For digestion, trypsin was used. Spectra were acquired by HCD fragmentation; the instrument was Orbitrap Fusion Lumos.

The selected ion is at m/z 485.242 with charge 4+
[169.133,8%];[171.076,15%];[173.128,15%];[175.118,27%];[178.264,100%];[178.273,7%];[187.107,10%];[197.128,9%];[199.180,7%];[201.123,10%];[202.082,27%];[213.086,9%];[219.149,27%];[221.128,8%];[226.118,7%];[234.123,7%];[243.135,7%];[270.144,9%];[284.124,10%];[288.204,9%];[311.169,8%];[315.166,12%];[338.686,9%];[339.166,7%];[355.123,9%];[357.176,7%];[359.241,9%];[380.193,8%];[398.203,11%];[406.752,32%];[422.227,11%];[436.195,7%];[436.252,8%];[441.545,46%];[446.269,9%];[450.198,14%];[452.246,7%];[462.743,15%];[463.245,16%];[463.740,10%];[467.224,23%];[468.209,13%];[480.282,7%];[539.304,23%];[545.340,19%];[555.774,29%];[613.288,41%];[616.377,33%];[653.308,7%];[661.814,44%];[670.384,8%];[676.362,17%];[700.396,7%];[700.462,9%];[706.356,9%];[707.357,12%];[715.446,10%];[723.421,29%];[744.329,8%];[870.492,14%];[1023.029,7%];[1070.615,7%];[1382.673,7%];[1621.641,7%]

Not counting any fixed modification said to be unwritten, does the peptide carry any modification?
No.

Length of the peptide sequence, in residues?
It contains 17 residues.

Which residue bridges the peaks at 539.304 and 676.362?
The two peaks differ by 137.058; this matches histidine (H), residue mass 137.059.

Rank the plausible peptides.
QSVTSLPDADTFHHQVR
Assignment confidence: confident

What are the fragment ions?
y1: 175.12
y4: 539.30
y5: 676.36
y5^2+: 338.69
y7^2+: 462.74
y9^2+: 555.77
y10^2+: 613.29
y11^2+: 661.81
y11^3+: 441.55
b3: 315.17
b4-H2O: 398.20
int. PDA: 284.12
y7^2+ 13C: 463.25